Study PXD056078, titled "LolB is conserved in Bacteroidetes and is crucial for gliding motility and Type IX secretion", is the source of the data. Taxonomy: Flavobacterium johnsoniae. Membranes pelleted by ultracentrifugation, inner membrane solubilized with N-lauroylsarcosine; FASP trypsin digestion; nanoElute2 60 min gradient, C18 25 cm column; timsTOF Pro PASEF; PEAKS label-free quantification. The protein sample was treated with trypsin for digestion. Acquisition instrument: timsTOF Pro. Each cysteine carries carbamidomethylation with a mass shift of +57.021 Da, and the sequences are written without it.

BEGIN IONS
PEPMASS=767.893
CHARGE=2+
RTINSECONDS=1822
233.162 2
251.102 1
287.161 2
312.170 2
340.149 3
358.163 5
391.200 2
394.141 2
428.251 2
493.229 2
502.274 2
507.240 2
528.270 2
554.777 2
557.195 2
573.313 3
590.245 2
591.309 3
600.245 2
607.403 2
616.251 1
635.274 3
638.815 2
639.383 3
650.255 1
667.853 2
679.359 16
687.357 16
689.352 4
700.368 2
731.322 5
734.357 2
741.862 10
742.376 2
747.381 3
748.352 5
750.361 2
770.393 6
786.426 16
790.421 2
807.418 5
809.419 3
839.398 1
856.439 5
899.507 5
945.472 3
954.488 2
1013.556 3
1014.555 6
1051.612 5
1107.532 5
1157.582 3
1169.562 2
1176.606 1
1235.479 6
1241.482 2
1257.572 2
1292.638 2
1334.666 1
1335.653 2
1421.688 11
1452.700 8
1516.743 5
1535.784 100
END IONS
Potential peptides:
1. EIDYNLVNAQQAR via the M+1 peak (90%)
PTMs: none
Intensity explained: 22%
Residues whose order the peaks leave open: E1-D3, Q10-R13
Matched peaks:
502.274	y4
573.313	y5
687.357	y6
786.426	y7
899.507	y8
1013.556	y9
1176.606	y10
358.163	b3
635.274	b5
748.352	b6
340.149	b3-H2O
731.322	b6-NH3
1014.555	y9 M+1
Likely co-fragmented peptide: ISGGLYHQPPFYR [z=2] - b5 428.251, y5 679.359, y6 807.418, b8 856.439, y11 1334.666